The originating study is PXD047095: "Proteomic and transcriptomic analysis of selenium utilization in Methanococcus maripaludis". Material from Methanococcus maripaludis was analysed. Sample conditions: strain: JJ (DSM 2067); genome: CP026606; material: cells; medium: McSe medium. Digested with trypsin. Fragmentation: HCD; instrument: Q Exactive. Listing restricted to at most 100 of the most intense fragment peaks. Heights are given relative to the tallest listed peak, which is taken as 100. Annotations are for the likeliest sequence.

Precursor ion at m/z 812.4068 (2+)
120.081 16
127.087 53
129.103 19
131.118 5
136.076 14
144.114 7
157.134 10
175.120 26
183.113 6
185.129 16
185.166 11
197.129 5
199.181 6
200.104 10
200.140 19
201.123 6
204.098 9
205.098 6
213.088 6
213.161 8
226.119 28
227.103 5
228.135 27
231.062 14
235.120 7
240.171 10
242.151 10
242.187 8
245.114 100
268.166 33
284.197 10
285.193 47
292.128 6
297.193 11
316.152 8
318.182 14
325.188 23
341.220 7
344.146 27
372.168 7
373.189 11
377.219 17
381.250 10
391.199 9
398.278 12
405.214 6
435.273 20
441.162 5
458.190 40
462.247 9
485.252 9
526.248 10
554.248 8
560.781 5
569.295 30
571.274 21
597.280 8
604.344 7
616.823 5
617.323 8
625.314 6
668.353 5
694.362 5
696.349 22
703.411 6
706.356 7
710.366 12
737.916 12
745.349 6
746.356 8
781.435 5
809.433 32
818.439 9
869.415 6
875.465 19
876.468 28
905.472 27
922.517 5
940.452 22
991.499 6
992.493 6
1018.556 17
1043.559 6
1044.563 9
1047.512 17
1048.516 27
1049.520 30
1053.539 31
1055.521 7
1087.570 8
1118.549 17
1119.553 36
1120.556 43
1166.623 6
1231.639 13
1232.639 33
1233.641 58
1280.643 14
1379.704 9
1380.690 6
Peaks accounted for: 245.114 y2 +PE, 569.295 y6, 706.356 y7 +H, 869.415 y8 +Y, 940.452 y9 +A, 1053.539 y10 +I, 1166.623 y11 +I, 231.062 b2 +DD, 344.146 b3 +L, 458.190 b4 +N, 571.274 b5 +I, 1055.521 b9, 1280.643 b12 +PGA, 1379.704 b13 +V, 227.103 y2-H2O, 441.162 b4-NH3, 554.248 b5-NH3, 316.152 a3, 226.119 int PGA, 228.135 int GAV, 268.166 int AVP, 325.188 int PGAV, 341.220 int LNI, 372.168 int AYH, 485.252 int IAYH, 136.076 imm. Y
Possible sequences:
1) DDLNIIAYHPGAVPE	0.99
Modified residues: none
Calculated mass: 1622.7940 Da
Precursor error: +3.1 ppm
Backbone bonds with an ion: 10 of 14
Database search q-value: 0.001
Neutral mass: 1622.799 Da
Cleavage: one end was not made by the enzyme
Order taken from the database: P10-A12, P14-E15